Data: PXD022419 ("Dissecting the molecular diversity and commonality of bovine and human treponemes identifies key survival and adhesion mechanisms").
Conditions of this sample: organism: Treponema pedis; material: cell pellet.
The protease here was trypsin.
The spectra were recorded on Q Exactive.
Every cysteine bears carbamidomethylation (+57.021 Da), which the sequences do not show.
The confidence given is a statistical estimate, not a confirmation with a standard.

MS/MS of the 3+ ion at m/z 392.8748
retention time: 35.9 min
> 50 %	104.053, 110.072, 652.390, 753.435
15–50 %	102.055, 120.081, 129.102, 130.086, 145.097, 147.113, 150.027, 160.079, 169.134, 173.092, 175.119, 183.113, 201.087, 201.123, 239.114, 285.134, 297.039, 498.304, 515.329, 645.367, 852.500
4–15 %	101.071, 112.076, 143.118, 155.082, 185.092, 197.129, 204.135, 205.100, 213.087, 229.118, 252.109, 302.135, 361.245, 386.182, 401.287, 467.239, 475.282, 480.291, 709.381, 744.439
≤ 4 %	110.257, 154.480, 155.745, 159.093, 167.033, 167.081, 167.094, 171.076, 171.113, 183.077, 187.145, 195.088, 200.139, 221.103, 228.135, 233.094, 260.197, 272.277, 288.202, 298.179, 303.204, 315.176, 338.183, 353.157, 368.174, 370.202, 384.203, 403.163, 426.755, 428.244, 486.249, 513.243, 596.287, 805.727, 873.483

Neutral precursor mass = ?
Taking the proton mass 1.00728 off the m/z and then multiplying by 3 gives 1175.603 Da.

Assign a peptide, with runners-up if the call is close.
1) MTAEVFHTLK [very strong]

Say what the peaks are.
immonium M at 104.05, immonium H at 110.07, y4 at 498.30, y1 at 147.11, y5 at 645.37, y1-H2O at 129.10, immonium E at 102.06, immonium F at 120.08, y1-NH3 at 130.09, y3 at 361.25, internal-FHT at 386.18, y4-H2O at 480.29, a2 at 205.10, y6 at 744.44, internal-TAE at 302.14, internal-FHT-H2O at 368.17, y7 at 873.48, y2 at 260.20, internal-VFH at 384.20, internal-EVFH at 513.24, y7-H2O 2+ at 428.24, b2 at 233.09
Probably co-isolated: IDPVTHNLIR, charge 3, m/z 393.23; its peaks: y1 at 175.12, b2 at 229.12, y2 at 288.20, y3 at 401.29, y4 at 515.33, y5 at 652.39, y6 at 753.44, y7 at 852.50